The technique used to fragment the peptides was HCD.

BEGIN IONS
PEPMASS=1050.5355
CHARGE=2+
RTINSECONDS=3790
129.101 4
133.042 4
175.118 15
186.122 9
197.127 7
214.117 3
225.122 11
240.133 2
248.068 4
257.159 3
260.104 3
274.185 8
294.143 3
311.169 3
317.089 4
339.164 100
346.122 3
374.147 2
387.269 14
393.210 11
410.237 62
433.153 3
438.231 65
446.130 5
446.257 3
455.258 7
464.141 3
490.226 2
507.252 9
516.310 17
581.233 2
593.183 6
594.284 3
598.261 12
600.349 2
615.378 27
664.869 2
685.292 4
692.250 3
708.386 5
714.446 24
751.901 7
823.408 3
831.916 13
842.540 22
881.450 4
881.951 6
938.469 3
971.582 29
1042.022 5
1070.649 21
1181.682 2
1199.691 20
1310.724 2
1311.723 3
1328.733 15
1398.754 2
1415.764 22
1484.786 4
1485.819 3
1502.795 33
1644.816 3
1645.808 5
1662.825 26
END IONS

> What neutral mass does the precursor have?
Result 2099.056 Da; calc: (m/z − 1.00728) × 2.

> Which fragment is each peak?
* 175.118 = y1
* 274.185 = y2
* 387.269 = y3
* 516.310 = y4
* 615.378 = y5
* 714.446 = y6
* 842.540 = y7
* 971.582 = y8
* 1070.649 = y9
* 1199.691 = y10
* 600.349 = y10++
* 1328.733 = y11
* 664.869 = y11++
* 1415.764 = y12
* 708.386 = y12++
* 1502.795 = y13
* 751.901 = y13++
* 1662.825 = y14
* 831.916 = y14++
* 881.450 = y15++
* 938.469 = y16++
* 225.122 = b2
* 339.164 = b3
* 438.231 = b4
* 598.261 = b5
* 685.292 = b6
* 257.159 = y2-NH3
* 1181.682 = y10-H2O
* 1310.724 = y11-H2O
* 1484.786 = y13-H2O
* 1644.816 = y14-H2O
* 1645.808 = y14-NH3
* 823.408 = y14-NH3++
* 581.233 = b5-NH3
* 197.127 = a2
* 311.169 = a3
* 410.237 = a4
* 1042.022 = parent-NH3++
* 186.122 = NV-CO internal
* 214.117 = NV internal
* 248.068 = C[Carbamidomethyl]S internal
* 260.104 = VC[Carbamidomethyl] internal
* 346.122 = SEE internal
* 374.147 = NVC[Carbamidomethyl] internal
* 433.153 = SSEE internal
* 464.141 = C[Carbamidomethyl]SSE internal
* 133.042 = C(cam) immonium
* 881.951 = y15++ iso1
* 1311.723 = y11-H2O iso1

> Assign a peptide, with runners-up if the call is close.
1. [Gln->pyro-Glu]-QLNVC[Carbamidomethyl]SSEEVEKVVEIVR (prob. 99%)

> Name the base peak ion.
m/z 339.164 is b3: the first 3 residues (QLN), charge 1+.